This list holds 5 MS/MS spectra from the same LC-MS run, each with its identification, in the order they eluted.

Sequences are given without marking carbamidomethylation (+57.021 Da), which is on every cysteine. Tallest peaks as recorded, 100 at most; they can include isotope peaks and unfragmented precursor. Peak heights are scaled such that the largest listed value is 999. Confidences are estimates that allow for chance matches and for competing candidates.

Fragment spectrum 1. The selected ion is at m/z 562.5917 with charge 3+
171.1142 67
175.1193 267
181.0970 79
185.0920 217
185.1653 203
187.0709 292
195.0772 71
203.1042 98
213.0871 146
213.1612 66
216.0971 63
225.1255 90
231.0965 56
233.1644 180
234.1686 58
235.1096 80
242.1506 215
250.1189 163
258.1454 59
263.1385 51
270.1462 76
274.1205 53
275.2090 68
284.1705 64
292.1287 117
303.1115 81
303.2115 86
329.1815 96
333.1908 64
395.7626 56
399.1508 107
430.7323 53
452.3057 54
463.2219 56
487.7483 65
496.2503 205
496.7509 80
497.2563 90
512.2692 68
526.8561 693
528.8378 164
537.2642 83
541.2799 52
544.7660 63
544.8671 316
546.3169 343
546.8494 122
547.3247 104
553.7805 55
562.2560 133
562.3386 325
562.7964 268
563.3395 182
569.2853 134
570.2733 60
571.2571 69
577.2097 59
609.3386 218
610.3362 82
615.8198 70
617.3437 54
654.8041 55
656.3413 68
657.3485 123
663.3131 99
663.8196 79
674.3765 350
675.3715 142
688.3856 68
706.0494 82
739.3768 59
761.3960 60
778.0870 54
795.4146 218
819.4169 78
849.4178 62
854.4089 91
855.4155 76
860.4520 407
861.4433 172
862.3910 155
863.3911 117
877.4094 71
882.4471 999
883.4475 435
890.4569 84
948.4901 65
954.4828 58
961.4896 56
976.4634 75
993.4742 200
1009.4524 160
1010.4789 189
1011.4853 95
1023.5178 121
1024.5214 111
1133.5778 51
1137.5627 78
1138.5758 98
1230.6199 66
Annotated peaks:
y1 +R	175.1193
y2 +K	303.2115
y4 +GW	546.3169
y5 +Q	674.3765
y6 +W	860.4520
y6++	430.7323
y7 +Y	1023.5178
y7++	512.2692
y8 +N	1137.5627
y8++	569.2853
y10++ +GM	663.3131
b2 +ET	231.0965
y5-NH3	657.3485
y5-NH3++	329.1815
y10-NH3++	654.8041
b2-H2O	213.0871
b4-H2O	399.1508
a2	203.1042
precursor+++	562.2560
internal GMN	303.1115
y4 M+1	547.3247
y10++ M+1	663.8196
y7 M+1	1024.5214
y8 M+1	1138.5758
Ranked matches:
  ETEGMNYWQGWKR picked at isotope +1 (confidence 99%)

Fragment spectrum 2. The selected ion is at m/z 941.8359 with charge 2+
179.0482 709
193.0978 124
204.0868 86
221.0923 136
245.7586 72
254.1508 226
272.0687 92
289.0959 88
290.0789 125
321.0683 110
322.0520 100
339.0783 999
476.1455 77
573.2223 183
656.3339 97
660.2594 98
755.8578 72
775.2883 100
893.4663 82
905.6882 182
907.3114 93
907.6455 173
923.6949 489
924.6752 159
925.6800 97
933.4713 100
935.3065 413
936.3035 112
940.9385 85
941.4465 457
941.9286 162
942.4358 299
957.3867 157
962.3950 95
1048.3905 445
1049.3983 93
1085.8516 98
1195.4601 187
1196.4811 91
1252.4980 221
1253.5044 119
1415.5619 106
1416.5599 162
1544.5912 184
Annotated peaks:
y1 +C	179.0482
y2 +C	339.0783
b2 +CQ	289.0959
b4 +FH	573.2223
b5 +S	660.2594
b6 +D	775.2883
b7 +C	935.3065
b8 +I	1048.3905
b9 +F	1195.4601
b10 +G	1252.4980
b11 +Y	1415.5619
b12 +E	1544.5912
y2-H2O	321.0683
b2-NH3	272.0687
a7	907.3114
internal GY-CO	193.0978
internal GY	221.0923
internal EC	290.0789
b7 M+1	936.3035
b8 M+1	1049.3983
b10 M+1	1253.5044
b11 M+1	1416.5599
Ranked matches:
  CQFHSDCIFGYECC (confidence 99%)

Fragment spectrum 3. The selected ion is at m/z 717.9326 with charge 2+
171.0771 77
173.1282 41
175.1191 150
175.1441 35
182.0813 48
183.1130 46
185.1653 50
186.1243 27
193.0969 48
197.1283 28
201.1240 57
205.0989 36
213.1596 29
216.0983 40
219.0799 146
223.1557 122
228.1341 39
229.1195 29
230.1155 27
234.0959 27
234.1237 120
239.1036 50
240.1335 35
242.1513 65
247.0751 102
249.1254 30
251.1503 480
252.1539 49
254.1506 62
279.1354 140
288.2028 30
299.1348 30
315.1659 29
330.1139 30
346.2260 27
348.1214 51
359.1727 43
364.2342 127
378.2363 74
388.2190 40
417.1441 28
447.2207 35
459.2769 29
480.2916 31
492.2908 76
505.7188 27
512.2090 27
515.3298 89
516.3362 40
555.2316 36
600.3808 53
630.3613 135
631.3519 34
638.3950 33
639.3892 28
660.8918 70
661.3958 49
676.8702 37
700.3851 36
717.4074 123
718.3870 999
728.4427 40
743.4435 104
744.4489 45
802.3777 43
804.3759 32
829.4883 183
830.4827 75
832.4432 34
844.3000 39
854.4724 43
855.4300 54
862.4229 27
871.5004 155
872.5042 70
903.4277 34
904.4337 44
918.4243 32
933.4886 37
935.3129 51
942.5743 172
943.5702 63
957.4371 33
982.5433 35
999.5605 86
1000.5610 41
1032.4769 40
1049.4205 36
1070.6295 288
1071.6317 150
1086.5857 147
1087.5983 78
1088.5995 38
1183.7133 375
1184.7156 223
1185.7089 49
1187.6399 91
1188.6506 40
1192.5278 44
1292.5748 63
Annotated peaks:
y1 +R	175.1191
y6	600.3808
y7 +Q	728.4427
y8 +T	829.4883
y9 +I	942.5743
y10 +Q	1070.6295
y11 +L	1183.7133
y12++ +H	660.8918
b2 +LH	251.1503
b3 +L	364.2342
b4 +Q	492.2908
b3-H2O	346.2260
a2	223.1557
internal VAA	242.1513
b2 M+1	252.1539
y12++ M+1	661.3958
y9 M+1	943.5702
y10 M+1	1071.6317
y11 M+1	1184.7156
y11 M+2	1185.7089
Ranked matches:
  LHLQITQALVAAR picked at isotope +1 (confidence 99%)

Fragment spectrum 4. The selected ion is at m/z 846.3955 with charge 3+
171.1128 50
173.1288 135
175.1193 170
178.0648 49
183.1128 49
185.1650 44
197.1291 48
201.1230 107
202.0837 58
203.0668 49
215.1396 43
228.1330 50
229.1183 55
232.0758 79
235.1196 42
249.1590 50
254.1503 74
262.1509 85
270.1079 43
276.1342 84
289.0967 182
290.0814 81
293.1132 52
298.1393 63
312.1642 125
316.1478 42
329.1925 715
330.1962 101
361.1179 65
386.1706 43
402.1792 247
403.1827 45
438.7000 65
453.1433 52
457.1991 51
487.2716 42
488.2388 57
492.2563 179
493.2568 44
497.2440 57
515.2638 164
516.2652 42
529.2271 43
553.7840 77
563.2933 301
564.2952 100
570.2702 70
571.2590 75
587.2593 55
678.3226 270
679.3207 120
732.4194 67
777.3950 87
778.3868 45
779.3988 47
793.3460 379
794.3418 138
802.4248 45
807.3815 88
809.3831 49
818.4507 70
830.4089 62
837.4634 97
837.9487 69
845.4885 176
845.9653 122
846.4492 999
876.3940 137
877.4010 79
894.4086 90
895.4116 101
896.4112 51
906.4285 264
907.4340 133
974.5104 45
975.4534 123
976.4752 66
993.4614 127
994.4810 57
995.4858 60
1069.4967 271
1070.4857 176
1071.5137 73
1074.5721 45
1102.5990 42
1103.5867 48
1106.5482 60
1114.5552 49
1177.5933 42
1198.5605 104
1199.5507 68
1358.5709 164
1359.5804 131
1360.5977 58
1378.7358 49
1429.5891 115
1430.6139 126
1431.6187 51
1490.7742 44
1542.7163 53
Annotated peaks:
y1 +R	175.1193
y3 +PG	329.1925
y4 +Y	492.2563
y5 +A	563.2933
y7 +DD	793.3460
y8 +L	906.4285
y9 +Y	1069.4967
y11 +CE	1358.5709
y12 +A	1429.5891
b2 +CQ	289.0967
b3 +L	402.1792
b4 +I	515.2638
b5 +Y	678.3226
b6 +E	807.3815
b7 +S	894.4086
b8 +V	993.4614
b9 +I	1106.5482
b10 +A	1177.5933
y3-NH3	312.1642
b4-H2O	497.2440
b7-H2O	876.3940
b8-H2O	975.4534
a4	487.2716
internal LD-CO	201.1230
internal LD	229.1183
internal AC	232.0758
internal CE	290.0814
internal YE	293.1132
internal ESV-H2O	298.1393
internal ESV	316.1478
internal ACE	361.1179
internal CEY	453.1433
y3 M+1	330.1962
b3 M+1	403.1827
y4 M+1	493.2568
b4 M+1	516.2652
y5 M+1	564.2952
b5 M+1	679.3207
b7-H2O M+1	877.4010
b7 M+1	895.4116
b7 M+2	896.4112
y8 M+1	907.4340
y11 M+1	1359.5804
Ranked matches:
  CQLIYESVIACEYLDDAYPGR picked at isotope +2 (confidence 99%)

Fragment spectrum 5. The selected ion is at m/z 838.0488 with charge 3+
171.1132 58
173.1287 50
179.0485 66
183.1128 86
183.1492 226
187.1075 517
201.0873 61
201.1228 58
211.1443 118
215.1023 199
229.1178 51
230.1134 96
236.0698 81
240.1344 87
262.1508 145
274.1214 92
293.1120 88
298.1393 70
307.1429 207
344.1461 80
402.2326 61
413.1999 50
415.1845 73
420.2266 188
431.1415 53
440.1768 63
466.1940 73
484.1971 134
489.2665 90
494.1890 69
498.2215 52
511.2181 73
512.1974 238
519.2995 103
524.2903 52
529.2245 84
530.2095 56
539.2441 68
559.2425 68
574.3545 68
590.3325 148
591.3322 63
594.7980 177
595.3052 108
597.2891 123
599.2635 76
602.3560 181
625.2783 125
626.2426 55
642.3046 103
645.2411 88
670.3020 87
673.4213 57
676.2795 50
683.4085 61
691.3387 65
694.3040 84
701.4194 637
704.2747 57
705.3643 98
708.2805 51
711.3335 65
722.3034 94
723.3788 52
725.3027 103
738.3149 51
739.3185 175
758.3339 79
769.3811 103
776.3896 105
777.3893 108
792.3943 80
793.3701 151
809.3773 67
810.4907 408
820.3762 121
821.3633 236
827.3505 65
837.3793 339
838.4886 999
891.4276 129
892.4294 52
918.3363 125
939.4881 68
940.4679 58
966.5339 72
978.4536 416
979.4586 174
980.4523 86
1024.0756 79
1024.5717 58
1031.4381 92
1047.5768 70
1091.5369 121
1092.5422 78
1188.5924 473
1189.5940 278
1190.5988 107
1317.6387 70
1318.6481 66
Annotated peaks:
y2 +CK	307.1429
y3 +L	420.2266
y4 +V	519.2995
y5 +A	590.3325
y6 +D	705.3643
y7 +A	776.3896
y8 +D	891.4276
y9 +S	978.4536
y10 +L	1091.5369
y11 +P	1188.5924
y11++	594.7980
y12 +E	1317.6387
b2 +DV	215.1023
b3 +E	344.1461
b5 +EG	530.2095
b6 +D	645.2411
b7 +L	758.3339
b8 +C	918.3363
b9 +L	1031.4381
b5-H2O	512.1974
a2	187.1075
internal PLSD	413.1999
internal VEEG	415.1845
internal EEGD	431.1415
internal PLSDAD	599.2635
y5 M+1	591.3322
y11++ M+1	595.3052
y7 M+1	777.3893
y8 M+1	892.4294
y9 M+1	979.4586
y10 M+1	1092.5422
y11 M+1	1189.5940
y11 M+2	1190.5988
y12 M+1	1318.6481
Ranked matches:
  DVEEGDLCLYEPLSDADAVLCK picked at isotope +1 (confidence 99%)

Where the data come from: Source organism: Mustela nigripes. Conditions of this sample: material: semen (pooled by diet group); method: C18 nanoLC 60 min, Orbitrap Exploris 480, data-dependent acquisition. Protein digestion was performed with trypsin.